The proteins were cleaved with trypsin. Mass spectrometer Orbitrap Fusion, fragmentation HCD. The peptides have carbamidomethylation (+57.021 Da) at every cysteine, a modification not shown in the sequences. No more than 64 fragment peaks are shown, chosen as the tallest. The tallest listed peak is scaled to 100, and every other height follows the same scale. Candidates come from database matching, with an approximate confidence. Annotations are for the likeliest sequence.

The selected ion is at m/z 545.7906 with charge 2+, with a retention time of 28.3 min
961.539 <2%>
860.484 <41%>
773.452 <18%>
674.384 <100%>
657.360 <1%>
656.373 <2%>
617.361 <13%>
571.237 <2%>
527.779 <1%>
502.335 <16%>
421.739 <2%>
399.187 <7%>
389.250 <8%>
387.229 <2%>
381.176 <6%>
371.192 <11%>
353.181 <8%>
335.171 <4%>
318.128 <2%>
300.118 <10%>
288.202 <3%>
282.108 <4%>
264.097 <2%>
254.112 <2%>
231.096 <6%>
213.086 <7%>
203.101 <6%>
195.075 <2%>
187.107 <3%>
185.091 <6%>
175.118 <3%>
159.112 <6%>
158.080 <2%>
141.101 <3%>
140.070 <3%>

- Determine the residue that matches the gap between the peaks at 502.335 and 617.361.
  The peaks are 115.026 apart, matching aspartate (D) with residue mass 115.027.

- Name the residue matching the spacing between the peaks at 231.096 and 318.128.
  Gap of 87.032 observed, consistent with residue mass 87.032 for serine (S).

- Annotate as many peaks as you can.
  175.118 is y1, 288.202 is y2, 389.250 is y3, 502.335 is y4, 617.361 is y5, 674.384 is y6, 773.452 is y7, 387.229 is y7^2, 860.484 is y8, 961.539 is y9, 231.096 is b2, 318.128 is b3, 656.373 is y6-H2O, 657.360 is y6-NH3, 421.739 is y8-H2O^2, 213.086 is b2-H2O, 300.118 is b3-H2O, 399.187 is b4-H2O, 571.237 is b6-H2O, 203.101 is a2, 159.112 is SV-CO internal, 187.107 is SV internal

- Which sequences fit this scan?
  ETSVGDLTIR
Reliability: very high

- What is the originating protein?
  Acetophenone carboxylase gamma subunit (apc3, A0A0D8FV97), residues 310 to 319.

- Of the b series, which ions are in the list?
  b2 and b3.

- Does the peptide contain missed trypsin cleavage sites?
  Missed sites: 0.

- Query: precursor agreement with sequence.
  theoretical_mz=545.7906; error=0.0 ppm.